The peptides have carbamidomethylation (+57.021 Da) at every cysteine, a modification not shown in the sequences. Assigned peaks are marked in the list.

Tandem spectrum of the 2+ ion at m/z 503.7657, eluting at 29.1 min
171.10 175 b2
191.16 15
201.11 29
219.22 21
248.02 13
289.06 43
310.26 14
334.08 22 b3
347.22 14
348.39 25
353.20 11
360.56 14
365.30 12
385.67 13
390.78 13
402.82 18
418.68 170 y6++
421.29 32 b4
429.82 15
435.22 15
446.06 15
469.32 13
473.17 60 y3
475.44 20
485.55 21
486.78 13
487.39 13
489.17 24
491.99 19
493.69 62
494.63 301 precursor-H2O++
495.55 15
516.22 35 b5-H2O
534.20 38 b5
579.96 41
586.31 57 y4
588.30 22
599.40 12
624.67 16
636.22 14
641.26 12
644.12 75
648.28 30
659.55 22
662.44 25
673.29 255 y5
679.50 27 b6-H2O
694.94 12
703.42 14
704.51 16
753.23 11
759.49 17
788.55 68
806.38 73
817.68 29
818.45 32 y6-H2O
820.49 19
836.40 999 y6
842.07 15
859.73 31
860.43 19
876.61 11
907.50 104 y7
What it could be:
1. VAYSIYYK 0.99
Monoisotopic mass: 1005.5171 Da
Mass error: -0.3 ppm
Cleavages seen: 5 of 7
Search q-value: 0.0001
Stretches of unproven order: Y6-K8

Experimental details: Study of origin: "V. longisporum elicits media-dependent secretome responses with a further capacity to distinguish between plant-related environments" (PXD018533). The origin of the sample is Verticillium longisporum. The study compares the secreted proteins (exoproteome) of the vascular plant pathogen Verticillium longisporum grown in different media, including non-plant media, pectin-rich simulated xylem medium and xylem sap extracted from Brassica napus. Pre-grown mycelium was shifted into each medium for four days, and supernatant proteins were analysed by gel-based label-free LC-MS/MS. The sample: strain: Vl43; material: culture supernatant (exoproteome); medium: simulated xylem medium; time: 4 days in test medium after 4 days pre-culture. Digestion enzyme: trypsin. Tandem mass spectra were obtained on LTQ Orbitrap Velos by means of CID fragmentation. Fragments were measured at unit resolution, so match them within 0.5 m/z.